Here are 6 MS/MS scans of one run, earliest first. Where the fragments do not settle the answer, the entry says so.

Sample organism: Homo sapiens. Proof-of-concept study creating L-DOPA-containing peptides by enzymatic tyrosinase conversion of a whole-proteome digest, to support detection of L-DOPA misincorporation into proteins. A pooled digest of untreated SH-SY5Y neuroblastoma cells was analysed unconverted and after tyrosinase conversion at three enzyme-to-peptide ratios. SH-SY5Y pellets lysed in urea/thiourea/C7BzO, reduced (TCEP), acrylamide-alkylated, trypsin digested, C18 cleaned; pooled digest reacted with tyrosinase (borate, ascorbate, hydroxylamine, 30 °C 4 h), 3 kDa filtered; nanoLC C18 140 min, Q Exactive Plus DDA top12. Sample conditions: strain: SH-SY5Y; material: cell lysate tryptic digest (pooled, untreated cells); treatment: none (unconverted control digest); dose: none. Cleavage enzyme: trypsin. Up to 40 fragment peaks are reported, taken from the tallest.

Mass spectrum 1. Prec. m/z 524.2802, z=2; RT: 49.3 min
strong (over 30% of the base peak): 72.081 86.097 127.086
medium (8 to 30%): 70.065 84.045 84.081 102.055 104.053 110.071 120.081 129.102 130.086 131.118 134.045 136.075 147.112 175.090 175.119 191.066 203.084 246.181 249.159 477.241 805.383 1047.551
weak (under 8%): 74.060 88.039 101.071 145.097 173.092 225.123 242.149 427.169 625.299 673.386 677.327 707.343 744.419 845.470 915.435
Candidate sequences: no peptide assigned

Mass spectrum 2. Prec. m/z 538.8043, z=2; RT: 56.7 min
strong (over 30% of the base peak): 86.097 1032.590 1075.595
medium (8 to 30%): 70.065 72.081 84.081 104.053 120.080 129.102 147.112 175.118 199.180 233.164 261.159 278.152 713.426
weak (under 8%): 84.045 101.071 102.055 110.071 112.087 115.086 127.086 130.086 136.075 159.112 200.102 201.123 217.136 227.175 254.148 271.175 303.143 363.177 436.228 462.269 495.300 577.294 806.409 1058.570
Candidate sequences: no reliable match

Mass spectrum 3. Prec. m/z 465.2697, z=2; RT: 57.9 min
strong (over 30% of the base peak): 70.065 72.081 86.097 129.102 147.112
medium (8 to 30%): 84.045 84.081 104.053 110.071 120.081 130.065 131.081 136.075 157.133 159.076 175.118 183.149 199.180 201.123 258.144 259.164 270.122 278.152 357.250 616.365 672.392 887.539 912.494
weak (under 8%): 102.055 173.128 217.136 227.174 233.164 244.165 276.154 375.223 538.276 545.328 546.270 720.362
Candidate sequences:
#1 SAVLPVSEK [tentative]
Annotated peaks:
- 86.10: imm L/I
- 72.08: imm V
- 70.07: imm P
- 129.10: y1-H2O
- 147.11: y1
- 84.08: imm K-NH3
- 131.08: a2
- 159.08: b2
- 672.39: y6
- 258.14: b3
- 84.05: imm E-H2O
- 102.06: imm E
- 276.15: y2

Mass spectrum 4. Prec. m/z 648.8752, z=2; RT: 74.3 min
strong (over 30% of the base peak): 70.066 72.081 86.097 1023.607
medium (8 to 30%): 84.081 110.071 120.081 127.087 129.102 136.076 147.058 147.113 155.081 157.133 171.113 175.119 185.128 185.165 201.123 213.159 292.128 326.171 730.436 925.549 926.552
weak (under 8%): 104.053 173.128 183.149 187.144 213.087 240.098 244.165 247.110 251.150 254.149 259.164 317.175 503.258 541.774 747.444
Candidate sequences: no confident match

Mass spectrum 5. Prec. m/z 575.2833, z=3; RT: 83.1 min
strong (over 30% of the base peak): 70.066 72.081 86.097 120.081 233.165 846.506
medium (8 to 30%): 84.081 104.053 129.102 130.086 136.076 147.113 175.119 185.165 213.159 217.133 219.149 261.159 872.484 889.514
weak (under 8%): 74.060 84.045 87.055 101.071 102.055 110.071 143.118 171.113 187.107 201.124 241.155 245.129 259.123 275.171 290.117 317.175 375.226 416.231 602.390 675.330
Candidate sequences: no reliable match

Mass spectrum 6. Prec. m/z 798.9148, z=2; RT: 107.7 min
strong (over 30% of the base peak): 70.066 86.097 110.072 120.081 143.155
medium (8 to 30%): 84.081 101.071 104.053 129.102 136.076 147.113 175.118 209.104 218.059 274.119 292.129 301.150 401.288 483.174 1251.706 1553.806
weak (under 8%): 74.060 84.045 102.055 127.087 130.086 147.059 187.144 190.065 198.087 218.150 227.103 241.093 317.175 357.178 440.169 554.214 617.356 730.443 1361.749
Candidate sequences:
#1 IC[Propionamide]FEM[Oxidation]RLSELLR [tentative]
Annotated peaks:
- 86.10: imm L/I
- 120.08: imm F
- 175.12: y1
- 104.05: imm M
- 401.29: y3
- 84.05: imm E-H2O
- 102.06: imm E
- 730.44: y6
- 617.36: y5